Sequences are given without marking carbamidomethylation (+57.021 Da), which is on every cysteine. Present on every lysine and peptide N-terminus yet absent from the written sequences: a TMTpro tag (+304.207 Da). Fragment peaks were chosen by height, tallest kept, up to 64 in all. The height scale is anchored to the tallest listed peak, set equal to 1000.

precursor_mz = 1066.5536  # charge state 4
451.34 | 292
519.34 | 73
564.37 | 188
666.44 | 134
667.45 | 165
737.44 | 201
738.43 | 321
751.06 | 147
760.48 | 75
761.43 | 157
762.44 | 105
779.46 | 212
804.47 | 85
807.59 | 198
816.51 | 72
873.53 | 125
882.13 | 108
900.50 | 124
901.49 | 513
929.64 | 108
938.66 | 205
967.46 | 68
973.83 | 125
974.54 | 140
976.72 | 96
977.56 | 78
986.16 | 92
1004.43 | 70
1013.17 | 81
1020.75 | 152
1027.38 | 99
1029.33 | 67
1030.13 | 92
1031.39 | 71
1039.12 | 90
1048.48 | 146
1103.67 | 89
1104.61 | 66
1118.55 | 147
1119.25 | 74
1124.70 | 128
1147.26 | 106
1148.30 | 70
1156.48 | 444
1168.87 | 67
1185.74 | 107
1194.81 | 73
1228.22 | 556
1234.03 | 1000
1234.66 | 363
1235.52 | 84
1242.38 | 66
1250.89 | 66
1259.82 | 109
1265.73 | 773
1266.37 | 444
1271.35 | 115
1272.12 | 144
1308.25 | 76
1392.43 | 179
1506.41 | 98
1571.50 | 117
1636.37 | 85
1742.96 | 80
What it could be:
  LLQDSLGGNSQTIMIACVSPSDRDFMETLNTLK (0.90)
Precursor error: -0.7 ppm | Explained intensity: 20% | Bond coverage: 12 of 32 | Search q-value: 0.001 | Observed mass: 4262.185 Da | Stretches of unproven order: L1-L6, G8-I13, C17-V18, P20-M26, E27-L29, N30-T31
Ion assignments:
y1	451.34
y2	564.37
y4-H2O	761.43
y4	779.46
b13 2+	816.51
b14 2+	882.13
b15 2+	938.66
b16 2+	973.83
b6	974.54
b7	1031.39
b18 2+	1103.67
b19 2+	1147.26
y18-H2O 2+ or b9-NH3	1185.74
y18 2+	1194.81
b26 2+	1571.50
b29 2+	1742.96

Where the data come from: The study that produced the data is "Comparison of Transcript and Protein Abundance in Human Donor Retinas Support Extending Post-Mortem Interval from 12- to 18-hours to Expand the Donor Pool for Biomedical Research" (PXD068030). The sample derives from Homo sapiens. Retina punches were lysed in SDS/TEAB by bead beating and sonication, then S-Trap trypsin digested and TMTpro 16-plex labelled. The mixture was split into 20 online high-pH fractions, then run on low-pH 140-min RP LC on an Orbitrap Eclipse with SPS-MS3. Experimental condition: material: retina (macular punch inferior to fovea); mixed in multiplex: post-mortem interval 12 h and 18 h, 7 donors; fraction: high pH fraction 31% acetonitrile. The protein sample was treated with trypsin for digestion. These are CID spectra acquired on Orbitrap Eclipse. The fragment scans are low resolution (about ±0.5 m/z).